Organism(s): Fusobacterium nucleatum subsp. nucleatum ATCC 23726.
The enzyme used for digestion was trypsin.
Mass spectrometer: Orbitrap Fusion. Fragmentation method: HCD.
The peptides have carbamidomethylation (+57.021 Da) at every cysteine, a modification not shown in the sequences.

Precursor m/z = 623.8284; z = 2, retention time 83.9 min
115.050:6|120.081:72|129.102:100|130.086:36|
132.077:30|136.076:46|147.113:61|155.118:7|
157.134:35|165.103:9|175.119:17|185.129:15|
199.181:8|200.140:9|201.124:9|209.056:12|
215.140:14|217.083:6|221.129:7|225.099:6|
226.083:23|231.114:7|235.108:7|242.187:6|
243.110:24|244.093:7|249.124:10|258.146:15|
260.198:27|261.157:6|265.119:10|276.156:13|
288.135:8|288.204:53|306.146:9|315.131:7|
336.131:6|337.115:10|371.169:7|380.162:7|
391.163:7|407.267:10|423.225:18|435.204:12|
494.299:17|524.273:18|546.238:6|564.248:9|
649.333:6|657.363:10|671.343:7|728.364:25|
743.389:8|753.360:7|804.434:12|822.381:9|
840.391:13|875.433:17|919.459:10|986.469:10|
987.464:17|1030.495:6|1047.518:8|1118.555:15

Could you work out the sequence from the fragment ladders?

The precursor ion (m/z 623.8284, charge 2+) has a neutral mass of 1245.642 Da.

y series, read from the C-terminus, starting from water plus a proton (19.018):
y1 147.113: +128.095 = K
y2 260.198: +113.085 = L/I
y3 407.267: +147.069 = F
y4 494.299: +87.032 = S
y5 657.363: +163.064 = Y
y6 804.434: +147.071 = F
y7 919.459: +115.025 = D
y8 1047.518: +128.059 = Q
y9 1118.555: +71.037 = A
Step from the last y ion to MH+: 128.09 = K

Take a proton (1.007) as the start and read the b series from the N-terminus:
b2 200.140: +199.133 = maybe A + K; order not shown
b 753.360: +553.220 = a gap that this step does not resolve
b 840.391: +87.031 = S
b 987.464: +147.073 = F
What remains between the final b ion and the whole peptide (MH+, less water)? 241.17 = maybe K + L/I; order not shown

KAQDFYSFLK matches; calculated mass 1245.639 Da. These steps cannot tell L from I.

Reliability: 0.99
Ion assignments:
- y1, 147.113
- y2, 260.198
- y3, 407.267
- y4, 494.299
- y5, 657.363
- y6, 804.434
- y7, 919.459
- y8, 1047.518
- y9, 1118.555
- b2, 200.140
- b6, 753.360
- b7, 840.391
- b8, 987.464
- y1-H2O, 129.102
- y1-NH3, 130.086
- y2-H2O, 242.187
- y8-NH3, 1030.495
- b7-H2O, 822.381
- int. AQD, 315.131
- int. QDF, 391.163
- imm(F), 120.081
- imm(Y), 136.076
Probable co-eluting peptide: NQQFGFTFEK/2 at m/z 623.30, with b2 243.110, y2 276.156, b3 371.169, y3 423.225, y4 524.273, y5 671.343, y6 728.364, y7 875.433